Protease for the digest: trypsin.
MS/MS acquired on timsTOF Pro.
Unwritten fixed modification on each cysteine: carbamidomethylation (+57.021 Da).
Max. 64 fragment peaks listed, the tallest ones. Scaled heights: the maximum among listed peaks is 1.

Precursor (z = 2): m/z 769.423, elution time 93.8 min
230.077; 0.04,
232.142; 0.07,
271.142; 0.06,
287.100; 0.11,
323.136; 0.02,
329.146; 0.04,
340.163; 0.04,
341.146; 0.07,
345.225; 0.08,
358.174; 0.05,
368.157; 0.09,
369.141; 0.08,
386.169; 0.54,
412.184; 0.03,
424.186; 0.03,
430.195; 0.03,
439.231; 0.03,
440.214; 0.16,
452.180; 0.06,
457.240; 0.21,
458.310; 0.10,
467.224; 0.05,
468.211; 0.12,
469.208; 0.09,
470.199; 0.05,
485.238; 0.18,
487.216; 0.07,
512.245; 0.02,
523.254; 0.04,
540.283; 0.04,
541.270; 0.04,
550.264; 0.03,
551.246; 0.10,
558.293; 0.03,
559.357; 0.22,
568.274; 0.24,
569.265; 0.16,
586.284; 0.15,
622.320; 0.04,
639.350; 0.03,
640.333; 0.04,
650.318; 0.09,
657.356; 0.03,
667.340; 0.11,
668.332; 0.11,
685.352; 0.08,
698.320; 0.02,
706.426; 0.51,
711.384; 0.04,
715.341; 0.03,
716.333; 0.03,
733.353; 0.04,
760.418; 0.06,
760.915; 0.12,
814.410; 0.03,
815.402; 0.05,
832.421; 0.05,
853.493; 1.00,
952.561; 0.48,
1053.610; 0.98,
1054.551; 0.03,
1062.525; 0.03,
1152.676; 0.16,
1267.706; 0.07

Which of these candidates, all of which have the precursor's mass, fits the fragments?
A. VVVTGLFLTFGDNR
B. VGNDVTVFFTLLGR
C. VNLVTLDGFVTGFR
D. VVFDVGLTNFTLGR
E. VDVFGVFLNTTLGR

Final answer: B, VGNDVTVFFTLLGR.

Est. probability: 0.99
Peaks accounted for: 232.142 y2 +GR | 345.225 y3 +L | 458.310 y4 +L | 559.357 y5 +T | 706.426 y6 +F | 853.493 y7 +F | 952.561 y8 +V | 1053.610 y9 +T | 1152.676 y10 +V | 1267.706 y11 +D | 271.142 b3 +VGN | 386.169 b4 +D | 485.238 b5 +V | 586.284 b6 +T | 685.352 b7 +V | 832.421 b8 +F | 368.157 b4-H2O | 369.141 b4-NH3 | 467.224 b5-H2O | 468.211 b5-NH3 | 568.274 b6-H2O | 667.340 b7-H2O | 668.332 b7-NH3 | 814.410 b8-H2O | 815.402 b8-NH3 | 1062.525 b10-H2O | 358.174 a4 | 457.240 a5 | 558.293 a6 | 657.356 a7 | 760.418 precursor-H2O++ | 760.915 precursor-NH3++ | 230.077 internal ND | 287.100 internal GND | 329.146 internal NDV | 430.195 internal NDVT